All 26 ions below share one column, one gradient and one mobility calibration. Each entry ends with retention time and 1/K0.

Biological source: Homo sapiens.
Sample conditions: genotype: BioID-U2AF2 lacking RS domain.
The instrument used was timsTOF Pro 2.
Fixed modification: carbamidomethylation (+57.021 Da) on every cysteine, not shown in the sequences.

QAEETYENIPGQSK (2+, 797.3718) RT 41.2 min; 1/K0 = 1.052
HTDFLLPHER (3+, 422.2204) RT 41.2 min; 1/K0 = 0.780
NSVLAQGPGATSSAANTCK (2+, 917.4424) RT 40.1 min; 1/K0 = 1.140
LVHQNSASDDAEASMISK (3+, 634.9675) RT 39.0 min; 1/K0 = 0.878
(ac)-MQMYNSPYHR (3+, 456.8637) RT 33.4 min; 1/K0 = 0.804
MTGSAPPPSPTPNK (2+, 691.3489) RT 32.1 min; 1/K0 = 0.971
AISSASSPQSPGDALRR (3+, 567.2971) RT 38.4 min; 1/K0 = 0.880
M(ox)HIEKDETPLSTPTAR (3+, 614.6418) RT 34.2 min; 1/K0 = 0.898
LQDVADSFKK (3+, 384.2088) RT 39.0 min; 1/K0 = 0.742
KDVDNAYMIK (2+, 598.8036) RT 37.4 min; 1/K0 = 0.987
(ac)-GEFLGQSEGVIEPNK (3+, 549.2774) RT 27.5 min; 1/K0 = 0.841
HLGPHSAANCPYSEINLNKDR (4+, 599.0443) RT 42.1 min; 1/K0 = 0.950
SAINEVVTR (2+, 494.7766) RT 40.4 min; 1/K0 = 0.847
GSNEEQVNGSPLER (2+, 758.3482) RT 39.4 min; 1/K0 = 1.002
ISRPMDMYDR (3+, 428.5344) RT 40.0 min; 1/K0 = 0.775
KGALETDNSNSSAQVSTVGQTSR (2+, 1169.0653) RT 36.1 min; 1/K0 = 1.267
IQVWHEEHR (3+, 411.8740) RT 30.4 min; 1/K0 = 0.744
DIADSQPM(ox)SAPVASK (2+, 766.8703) RT 40.4 min; 1/K0 = 1.025
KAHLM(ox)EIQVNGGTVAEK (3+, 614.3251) RT 37.6 min; 1/K0 = 0.891
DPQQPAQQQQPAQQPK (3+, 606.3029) RT 27.3 min; 1/K0 = 0.864
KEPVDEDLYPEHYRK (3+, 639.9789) RT 38.4 min; 1/K0 = 0.896
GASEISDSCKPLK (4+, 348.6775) RT 28.2 min; 1/K0 = 0.730
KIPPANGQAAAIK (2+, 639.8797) RT 41.1 min; 1/K0 = 0.981
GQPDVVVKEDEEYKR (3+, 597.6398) RT 35.2 min; 1/K0 = 0.883
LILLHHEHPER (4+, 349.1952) RT 27.8 min; 1/K0 = 0.721
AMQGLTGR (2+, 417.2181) RT 40.2 min; 1/K0 = 0.796